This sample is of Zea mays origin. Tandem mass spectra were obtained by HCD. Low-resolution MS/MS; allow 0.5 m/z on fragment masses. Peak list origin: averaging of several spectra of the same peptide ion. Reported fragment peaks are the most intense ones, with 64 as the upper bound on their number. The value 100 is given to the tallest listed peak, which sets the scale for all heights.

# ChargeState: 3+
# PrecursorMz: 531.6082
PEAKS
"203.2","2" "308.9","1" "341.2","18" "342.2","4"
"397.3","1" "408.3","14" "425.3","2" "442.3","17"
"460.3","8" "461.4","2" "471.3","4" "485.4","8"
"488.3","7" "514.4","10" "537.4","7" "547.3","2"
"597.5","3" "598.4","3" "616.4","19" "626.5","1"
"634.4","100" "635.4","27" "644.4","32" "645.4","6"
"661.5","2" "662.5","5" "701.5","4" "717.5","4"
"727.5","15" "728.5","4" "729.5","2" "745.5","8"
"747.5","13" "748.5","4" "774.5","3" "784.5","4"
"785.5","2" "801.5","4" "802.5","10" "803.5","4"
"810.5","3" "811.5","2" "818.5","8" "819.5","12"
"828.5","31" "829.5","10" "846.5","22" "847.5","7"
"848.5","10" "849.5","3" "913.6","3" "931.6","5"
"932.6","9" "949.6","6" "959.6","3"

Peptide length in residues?
Residue count: 14.

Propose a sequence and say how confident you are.
RVGEAMTTLPENFK
Est. probability: 99%

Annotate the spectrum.
y5 634.4, b6 644.4, b8-18 828.5, y5 isotope 635.4, b8 846.5, y5-18 or a6 616.4, b4 442.3, b7-18 727.5, y3 408.3, y6 747.5, b8-18 isotope 829.5, y7 848.5, y8-17 932.6, a5 485.4, b7 745.5, y4 537.4, b8 isotope 847.5, y8 949.6, b6 isotope 645.4, y6 isotope 748.5, b9-18^2+ 471.3, b9 959.6, y7 isotope 849.5

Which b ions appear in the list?
b4, b6, b7, b8 and b9.

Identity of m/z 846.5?
The ion observed at m/z 846.5 is b8. It represents the first 8 residues (RVGEAMTT), charge 1+.

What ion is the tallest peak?
m/z 634.4 is y5: the last 5 residues (PENFK), charge 1+.